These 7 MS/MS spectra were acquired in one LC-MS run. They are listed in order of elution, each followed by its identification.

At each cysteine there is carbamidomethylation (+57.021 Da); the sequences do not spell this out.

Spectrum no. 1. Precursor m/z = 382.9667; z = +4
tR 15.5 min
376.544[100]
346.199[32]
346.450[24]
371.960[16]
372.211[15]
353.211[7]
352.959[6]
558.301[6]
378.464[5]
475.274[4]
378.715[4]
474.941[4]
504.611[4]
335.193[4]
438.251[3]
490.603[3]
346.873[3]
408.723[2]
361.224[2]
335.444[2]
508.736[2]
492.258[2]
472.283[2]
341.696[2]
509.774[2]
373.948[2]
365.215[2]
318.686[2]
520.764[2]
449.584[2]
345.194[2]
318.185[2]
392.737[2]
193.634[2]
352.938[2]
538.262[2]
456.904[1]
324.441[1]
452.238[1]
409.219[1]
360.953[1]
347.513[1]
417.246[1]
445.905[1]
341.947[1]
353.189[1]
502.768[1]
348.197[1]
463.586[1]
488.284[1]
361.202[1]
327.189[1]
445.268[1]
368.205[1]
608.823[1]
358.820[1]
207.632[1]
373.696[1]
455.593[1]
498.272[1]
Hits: {"RRTPPRAGVERSF": "90%"}
Modifications: none
Calculated monoisotopic mass: 1527.8382 Da
Precursor error: -0.4 ppm
Taxon: Chlamydomonas reinhardtii
Measured neutral mass: 1527.838 Da
Peak labels:
376.544[100] <unknown>
346.199[32] <unknown>
346.450[24] <unknown>
371.960[16] <unknown>
372.211[15] <unknown>
353.211[7] <unknown>
352.959[6] <unknown>
558.301[6] <y10++>
378.464[5] <prec-H2O++++>
475.274[4] <unknown>
378.715[4] <prec-H2O++++ isotope>
474.941[4] <unknown>
504.611[4] <unknown>
335.193[4] <unknown>
438.251[3] <b8-NH3++>
490.603[3] <unknown>
346.873[3] <unknown>
408.723[2] <unknown>
361.224[2] <unknown>
335.444[2] <unknown>
508.736[2] <unknown>
492.258[2] <unknown>
472.283[2] <unknown>
341.696[2] <unknown>
509.774[2] <y9++>
373.948[2] <unknown>
365.215[2] <unknown>
318.686[2] <unknown>
520.764[2] <unknown>
449.584[2] <unknown>
345.194[2] <unknown>
318.185[2] <unknown>
392.737[2] <unknown>
193.634[2] <unknown>
352.938[2] <unknown>
538.262[2] <y4+>
456.904[1] <unknown>
324.441[1] <unknown>
452.238[1] <unknown>
409.219[1] <y3+>
360.953[1] <unknown>
347.513[1] <unknown>
417.246[1] <unknown>
445.905[1] <unknown>
341.947[1] <unknown>
353.189[1] <unknown>
502.768[1] <unknown>
348.197[1] <unknown>
463.586[1] <unknown>
488.284[1] <unknown>
361.202[1] <unknown>
327.189[1] <unknown>
445.268[1] <unknown>
368.205[1] <unknown>
608.823[1] <y11++>
358.820[1] <unknown>
207.632[1] <b3++>
373.696[1] <unknown>
455.593[1] <unknown>
498.272[1] <unknown>

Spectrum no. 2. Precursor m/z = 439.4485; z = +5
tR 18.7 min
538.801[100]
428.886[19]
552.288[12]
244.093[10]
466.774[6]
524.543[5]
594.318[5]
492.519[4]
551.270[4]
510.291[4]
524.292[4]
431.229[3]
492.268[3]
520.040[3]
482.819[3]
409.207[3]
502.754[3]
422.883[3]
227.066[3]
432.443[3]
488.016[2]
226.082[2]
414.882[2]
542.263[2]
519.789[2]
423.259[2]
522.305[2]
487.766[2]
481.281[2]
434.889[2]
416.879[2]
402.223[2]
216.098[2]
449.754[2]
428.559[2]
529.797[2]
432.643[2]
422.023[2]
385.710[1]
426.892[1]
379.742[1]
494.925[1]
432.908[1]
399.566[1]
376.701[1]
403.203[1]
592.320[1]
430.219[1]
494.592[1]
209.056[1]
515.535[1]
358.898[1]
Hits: {"VKGKVVQPKQPDHTESRLF": "90%"}
Modifications: none
Calculated monoisotopic mass: 2192.2066 Da
Precursor error: -0.2 ppm
Taxon: Chlamydomonas reinhardtii
Measured neutral mass: 2192.206 Da
Peak labels:
538.801[100] <unknown>
428.886[19] <unknown>
552.288[12] <unknown>
244.093[10] <unknown>
466.774[6] <unknown>
524.543[5] <unknown>
594.318[5] <y15+++>
492.519[4] <unknown>
551.270[4] <y9++>
510.291[4] <unknown>
524.292[4] <unknown>
431.229[3] <unknown>
492.268[3] <unknown>
520.040[3] <unknown>
482.819[3] <b9++>
409.207[3] <unknown>
502.754[3] <unknown>
422.883[3] <unknown>
227.066[3] <unknown>
432.443[3] <unknown>
488.016[2] <unknown>
226.082[2] <unknown>
414.882[2] <unknown>
542.263[2] <y9-H2O++>
519.789[2] <unknown>
423.259[2] <unknown>
522.305[2] <y4+>
487.766[2] <unknown>
481.281[2] <b13+++>
434.889[2] <unknown>
416.879[2] <unknown>
402.223[2] <unknown>
216.098[2] <unknown>
449.754[2] <unknown>
428.559[2] <unknown>
529.797[2] <unknown>
432.643[2] <unknown>
422.023[2] <unknown>
385.710[1] <unknown>
426.892[1] <unknown>
379.742[1] <unknown>
494.925[1] <unknown>
432.908[1] <unknown>
399.566[1] <unknown>
376.701[1] <y6++>
403.203[1] <unknown>
592.320[1] <unknown>
430.219[1] <unknown>
494.592[1] <unknown>
209.056[1] <unknown>
515.535[1] <unknown>
358.898[1] <unknown>

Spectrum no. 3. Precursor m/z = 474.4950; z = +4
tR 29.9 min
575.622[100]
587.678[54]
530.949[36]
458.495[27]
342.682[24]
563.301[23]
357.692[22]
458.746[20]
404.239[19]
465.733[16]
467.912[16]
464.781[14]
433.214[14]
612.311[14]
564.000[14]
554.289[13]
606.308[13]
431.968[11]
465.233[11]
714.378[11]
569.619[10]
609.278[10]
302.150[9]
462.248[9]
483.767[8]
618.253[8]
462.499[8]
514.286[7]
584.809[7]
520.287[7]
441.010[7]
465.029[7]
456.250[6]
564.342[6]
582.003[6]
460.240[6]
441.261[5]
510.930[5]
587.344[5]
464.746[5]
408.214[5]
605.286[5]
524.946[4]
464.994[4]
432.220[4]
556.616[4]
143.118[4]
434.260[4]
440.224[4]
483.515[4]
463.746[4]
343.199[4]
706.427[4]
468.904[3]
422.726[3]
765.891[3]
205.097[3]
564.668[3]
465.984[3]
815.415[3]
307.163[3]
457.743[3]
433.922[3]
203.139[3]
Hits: {"GIGHSM(+15.99)KEILEAHRGPF": "99%"}
Modifications: oxidation on M6
Calculated monoisotopic mass: 1893.9520 Da
Precursor error: -0.6 ppm
Taxon: Chlamydomonas reinhardtii
Measured neutral mass: 1893.951 Da
Peak labels:
575.622[100] <y15+++>
587.678[54] <unknown>
530.949[36] <unknown>
458.495[27] <prec-CH4SO++++>
342.682[24] <y6++>
563.301[23] <unknown>
357.692[22] <unknown>
458.746[20] <prec-CH4SO++++ isotope>
404.239[19] <unknown>
465.733[16] <unknown>
467.912[16] <unknown>
464.781[14] <unknown>
433.214[14] <unknown>
612.311[14] <unknown>
564.000[14] <unknown>
554.289[13] <unknown>
606.308[13] <b11++>
431.968[11] <y15++++>
465.233[11] <unknown>
714.378[11] <unknown>
569.619[10] <unknown>
609.278[10] <unknown>
302.150[9] <y3-H2O+>
462.248[9] <unknown>
483.767[8] <unknown>
618.253[8] <unknown>
462.499[8] <unknown>
514.286[7] <unknown>
584.809[7] <y10++>
520.287[7] <y9++>
441.010[7] <unknown>
465.029[7] <unknown>
456.250[6] <unknown>
564.342[6] <unknown>
582.003[6] <unknown>
460.240[6] <y16++++>
441.261[5] <unknown>
510.930[5] <y13+++>
587.344[5] <unknown>
464.746[5] <unknown>
408.214[5] <unknown>
605.286[5] <unknown>
524.946[4] <unknown>
464.994[4] <unknown>
432.220[4] <y15++++ isotope>
556.616[4] <y14+++>
143.118[4] <a2+>
434.260[4] <unknown>
440.224[4] <unknown>
483.515[4] <unknown>
463.746[4] <y8++>
343.199[4] <unknown>
706.427[4] <unknown>
468.904[3] <unknown>
422.726[3] <unknown>
765.891[3] <y13++>
205.097[3] <unknown>
564.668[3] <unknown>
465.984[3] <unknown>
815.415[3] <unknown>
307.163[3] <y5++>
457.743[3] <unknown>
433.922[3] <unknown>
203.139[3] <unknown>

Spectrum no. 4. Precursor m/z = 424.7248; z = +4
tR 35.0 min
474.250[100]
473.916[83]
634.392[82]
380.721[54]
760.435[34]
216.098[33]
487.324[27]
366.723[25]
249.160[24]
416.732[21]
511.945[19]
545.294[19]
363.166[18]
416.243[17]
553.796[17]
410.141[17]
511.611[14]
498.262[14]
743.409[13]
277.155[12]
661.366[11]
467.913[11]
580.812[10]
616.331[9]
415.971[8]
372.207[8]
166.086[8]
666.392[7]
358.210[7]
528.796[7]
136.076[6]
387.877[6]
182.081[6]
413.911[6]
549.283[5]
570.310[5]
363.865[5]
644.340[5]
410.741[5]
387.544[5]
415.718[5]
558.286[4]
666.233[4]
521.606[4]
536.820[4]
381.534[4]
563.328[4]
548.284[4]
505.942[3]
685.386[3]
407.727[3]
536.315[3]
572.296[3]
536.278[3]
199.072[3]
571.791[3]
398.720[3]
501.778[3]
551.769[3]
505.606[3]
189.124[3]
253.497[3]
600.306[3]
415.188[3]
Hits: {"YLSTAASEDRLKRW": "99%"}
Modifications: none
Calculated monoisotopic mass: 1694.8740 Da
Precursor error: -2.3 ppm
Taxon: Chlamydomonas reinhardtii
Measured neutral mass: 1694.870 Da
Peak labels:
474.250[100] <y12+++ isotope>
473.916[83] <y12+++>
634.392[82] <unknown>
380.721[54] <unknown>
760.435[34] <unknown>
216.098[33] <unknown>
487.324[27] <unknown>
366.723[25] <unknown>
249.160[24] <a2+>
416.732[21] <unknown>
511.945[19] <y13+++ isotope>
545.294[19] <y8++>
363.166[18] <unknown>
416.243[17] <unknown>
553.796[17] <unknown>
410.141[17] <unknown>
511.611[14] <y13+++>
498.262[14] <unknown>
743.409[13] <unknown>
277.155[12] <b2+>
661.366[11] <unknown>
467.913[11] <unknown>
580.812[10] <y9++>
616.331[9] <y10++>
415.971[8] <unknown>
372.207[8] <unknown>
166.086[8] <unknown>
666.392[7] <unknown>
358.210[7] <unknown>
528.796[7] <unknown>
136.076[6] <immonium Y>
387.877[6] <y9+++ isotope>
182.081[6] <unknown>
413.911[6] <unknown>
549.283[5] <unknown>
570.310[5] <unknown>
363.865[5] <y8+++>
644.340[5] <unknown>
410.741[5] <unknown>
387.544[5] <y9+++>
415.718[5] <unknown>
558.286[4] <unknown>
666.233[4] <unknown>
521.606[4] <unknown>
536.820[4] <unknown>
381.534[4] <unknown>
563.328[4] <unknown>
548.284[4] <unknown>
505.942[3] <unknown>
685.386[3] <unknown>
407.727[3] <unknown>
536.315[3] <unknown>
572.296[3] <y9-NH3++>
536.278[3] <unknown>
199.072[3] <unknown>
571.791[3] <unknown>
398.720[3] <unknown>
501.778[3] <y7++>
551.769[3] <unknown>
505.606[3] <unknown>
189.124[3] <unknown>
253.497[3] <y5+++>
600.306[3] <unknown>
415.188[3] <unknown>

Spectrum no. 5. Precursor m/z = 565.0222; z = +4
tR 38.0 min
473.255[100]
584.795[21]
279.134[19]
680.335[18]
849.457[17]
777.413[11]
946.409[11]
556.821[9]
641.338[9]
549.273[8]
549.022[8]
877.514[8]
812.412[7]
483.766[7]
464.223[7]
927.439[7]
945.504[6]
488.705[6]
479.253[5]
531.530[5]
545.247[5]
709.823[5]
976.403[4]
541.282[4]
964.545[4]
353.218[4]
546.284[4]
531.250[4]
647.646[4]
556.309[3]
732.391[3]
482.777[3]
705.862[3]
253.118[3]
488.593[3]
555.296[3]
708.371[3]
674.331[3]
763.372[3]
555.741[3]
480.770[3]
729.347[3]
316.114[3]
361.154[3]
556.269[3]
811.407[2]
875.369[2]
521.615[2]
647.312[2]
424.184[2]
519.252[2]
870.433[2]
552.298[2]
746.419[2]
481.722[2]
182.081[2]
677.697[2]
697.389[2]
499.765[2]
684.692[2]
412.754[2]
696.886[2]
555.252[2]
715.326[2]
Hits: {"AM(+15.99)VREEDELSDGSKTAVEKF": "90%"}
Modifications: oxidation on M2
Calculated monoisotopic mass: 2256.0580 Da
Precursor error: +0.8 ppm
Taxon: Chlamydomonas reinhardtii
Measured neutral mass: 2256.060 Da
Peak labels:
473.255[100] <unknown>
584.795[21] <y11++>
279.134[19] <unknown>
680.335[18] <y18+++>
849.457[17] <unknown>
777.413[11] <unknown>
946.409[11] <unknown>
556.821[9] <unknown>
641.338[9] <y12++>
549.273[8] <prec-CH4SO++++ isotope>
549.022[8] <prec-CH4SO++++>
877.514[8] <unknown>
812.412[7] <unknown>
483.766[7] <y9++>
464.223[7] <unknown>
927.439[7] <unknown>
945.504[6] <unknown>
488.705[6] <b8++>
479.253[5] <unknown>
531.530[5] <unknown>
545.247[5] <b9++>
709.823[5] <unknown>
976.403[4] <b8+>
541.282[4] <y10++>
964.545[4] <unknown>
353.218[4] <unknown>
546.284[4] <unknown>
531.250[4] <unknown>
647.646[4] <y17+++ isotope>
556.309[3] <unknown>
732.391[3] <unknown>
482.777[3] <unknown>
705.862[3] <y13++>
253.118[3] <unknown>
488.593[3] <unknown>
555.296[3] <unknown>
708.371[3] <unknown>
674.331[3] <unknown>
763.372[3] <y14++>
555.741[3] <unknown>
480.770[3] <unknown>
729.347[3] <y19+++>
316.114[3] <unknown>
361.154[3] <unknown>
556.269[3] <unknown>
811.407[2] <unknown>
875.369[2] <unknown>
521.615[2] <unknown>
647.312[2] <y17+++>
424.184[2] <b7++>
519.252[2] <unknown>
870.433[2] <unknown>
552.298[2] <unknown>
746.419[2] <unknown>
481.722[2] <unknown>
182.081[2] <unknown>
677.697[2] <unknown>
697.389[2] <unknown>
499.765[2] <unknown>
684.692[2] <unknown>
412.754[2] <unknown>
696.886[2] <unknown>
555.252[2] <unknown>
715.326[2] <unknown>

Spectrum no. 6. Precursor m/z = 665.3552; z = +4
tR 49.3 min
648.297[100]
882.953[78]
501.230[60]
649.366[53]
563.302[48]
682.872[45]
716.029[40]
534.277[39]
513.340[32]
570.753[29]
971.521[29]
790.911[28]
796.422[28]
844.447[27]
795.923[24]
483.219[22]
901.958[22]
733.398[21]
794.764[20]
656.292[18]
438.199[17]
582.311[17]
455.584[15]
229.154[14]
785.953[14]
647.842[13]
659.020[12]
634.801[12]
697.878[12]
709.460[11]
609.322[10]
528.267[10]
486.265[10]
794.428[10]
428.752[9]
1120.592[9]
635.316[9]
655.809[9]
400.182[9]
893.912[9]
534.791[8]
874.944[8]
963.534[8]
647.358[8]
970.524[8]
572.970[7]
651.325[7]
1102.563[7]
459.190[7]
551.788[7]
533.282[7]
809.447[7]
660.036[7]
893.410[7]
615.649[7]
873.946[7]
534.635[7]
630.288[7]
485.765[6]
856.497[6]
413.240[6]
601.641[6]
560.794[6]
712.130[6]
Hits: {"KLTGLPVM(+15.99)DPPEPAAEARGAAGAGRPL": "90%"}
Modifications: oxidation on M8
Calculated monoisotopic mass: 2657.3959 Da
Precursor error: -1.6 ppm
Taxon: Chlamydomonas reinhardtii
Measured neutral mass: 2657.392 Da
Peak labels:
648.297[100] <unknown>
882.953[78] <unknown>
501.230[60] <unknown>
649.366[53] <unknown>
563.302[48] <unknown>
682.872[45] <y15++>
716.029[40] <unknown>
534.277[39] <unknown>
513.340[32] <b5+>
570.753[29] <unknown>
971.521[29] <b9+>
790.911[28] <unknown>
796.422[28] <y17++ isotope>
844.447[27] <y18++>
795.923[24] <y17++>
483.219[22] <unknown>
901.958[22] <y19++>
733.398[21] <unknown>
794.764[20] <unknown>
656.292[18] <unknown>
438.199[17] <unknown>
582.311[17] <unknown>
455.584[15] <y15+++>
229.154[14] <y2+>
785.953[14] <unknown>
647.842[13] <b12++>
659.020[12] <unknown>
634.801[12] <unknown>
697.878[12] <unknown>
709.460[11] <b7+>
609.322[10] <unknown>
528.267[10] <unknown>
486.265[10] <b9++>
794.428[10] <unknown>
428.752[9] <b8++>
1120.592[9] <unknown>
635.316[9] <unknown>
655.809[9] <unknown>
400.182[9] <unknown>
893.912[9] <unknown>
534.791[8] <b10++>
874.944[8] <unknown>
963.534[8] <unknown>
647.358[8] <unknown>
970.524[8] <unknown>
572.970[7] <unknown>
651.325[7] <unknown>
1102.563[7] <unknown>
459.190[7] <int PVM(+15.99)D>
551.788[7] <unknown>
533.282[7] <unknown>
809.447[7] <unknown>
660.036[7] <unknown>
893.410[7] <unknown>
615.649[7] <unknown>
873.946[7] <unknown>
534.635[7] <unknown>
630.288[7] <unknown>
485.765[6] <unknown>
856.497[6] <b8+>
413.240[6] <unknown>
601.641[6] <y19+++>
560.794[6] <unknown>
712.130[6] <unknown>

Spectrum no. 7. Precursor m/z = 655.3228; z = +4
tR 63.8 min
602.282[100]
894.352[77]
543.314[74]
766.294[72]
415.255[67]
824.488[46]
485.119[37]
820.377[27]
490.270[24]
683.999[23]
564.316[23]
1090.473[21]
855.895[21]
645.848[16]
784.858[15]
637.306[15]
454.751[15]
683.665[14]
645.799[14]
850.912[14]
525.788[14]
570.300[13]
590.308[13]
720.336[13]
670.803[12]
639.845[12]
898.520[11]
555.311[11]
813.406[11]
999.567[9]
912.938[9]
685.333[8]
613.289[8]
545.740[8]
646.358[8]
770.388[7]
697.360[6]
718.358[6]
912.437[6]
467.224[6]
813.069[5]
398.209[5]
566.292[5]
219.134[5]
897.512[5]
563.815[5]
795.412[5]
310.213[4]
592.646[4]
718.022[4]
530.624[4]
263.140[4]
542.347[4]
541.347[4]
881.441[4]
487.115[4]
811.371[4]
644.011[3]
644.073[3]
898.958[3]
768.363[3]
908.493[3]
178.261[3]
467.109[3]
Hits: {"GRENIPQIAAEVDGKTEDEVREY": "99%"}
Modifications: none
Calculated monoisotopic mass: 2617.2620 Da
Precursor error: +0.0 ppm
Taxon: Chlamydomonas reinhardtii
Measured neutral mass: 2617.262 Da
Peak labels:
602.282[100] <unknown>
894.352[77] <unknown>
543.314[74] <unknown>
766.294[72] <unknown>
415.255[67] <unknown>
824.488[46] <unknown>
485.119[37] <unknown>
820.377[27] <y14++>
490.270[24] <b9++>
683.999[23] <y18+++ isotope>
564.316[23] <unknown>
1090.473[21] <unknown>
855.895[21] <y15++>
645.848[16] <unknown>
784.858[15] <y13++>
637.306[15] <unknown>
454.751[15] <b8++>
683.665[14] <y18+++>
645.799[14] <unknown>
850.912[14] <unknown>
525.788[14] <b10++>
570.300[13] <b5+>
590.308[13] <b11++>
720.336[13] <y12++>
670.803[12] <y11++>
639.845[12] <b12++>
898.520[11] <unknown>
555.311[11] <unknown>
813.406[11] <b22+++ isotope>
999.567[9] <unknown>
912.938[9] <y16++ isotope>
685.333[8] <unknown>
613.289[8] <y10++>
545.740[8] <unknown>
646.358[8] <unknown>
770.388[7] <unknown>
697.360[6] <b13++>
718.358[6] <b20+++ isotope>
912.437[6] <y16++>
467.224[6] <y3+>
813.069[5] <b22+++>
398.209[5] <b7++>
566.292[5] <y4+>
219.134[5] <unknown>
897.512[5] <unknown>
563.815[5] <unknown>
795.412[5] <b7+>
310.213[4] <unknown>
592.646[4] <unknown>
718.022[4] <b20+++>
530.624[4] <unknown>
263.140[4] <unknown>
542.347[4] <unknown>
541.347[4] <unknown>
881.441[4] <unknown>
487.115[4] <unknown>
811.371[4] <y14-H2O++>
644.011[3] <unknown>
644.073[3] <unknown>
898.958[3] <unknown>
768.363[3] <unknown>
908.493[3] <b8+>
178.261[3] <unknown>
467.109[3] <unknown>

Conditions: The sample derives from Chlamydomonas reinhardtii. Sample conditions: run type: fraction series; strain: UTEX 90; material: whole-cell native extract; treatment: DSSO crosslinking (0.5 mM, 1 hour); extract: size exclusion chromatography fraction of native extract; fraction: SEC fraction 13. The peptides come from proteins digested with chymotrypsin. Data were collected with CID fragmentation on Orbitrap Fusion Lumos.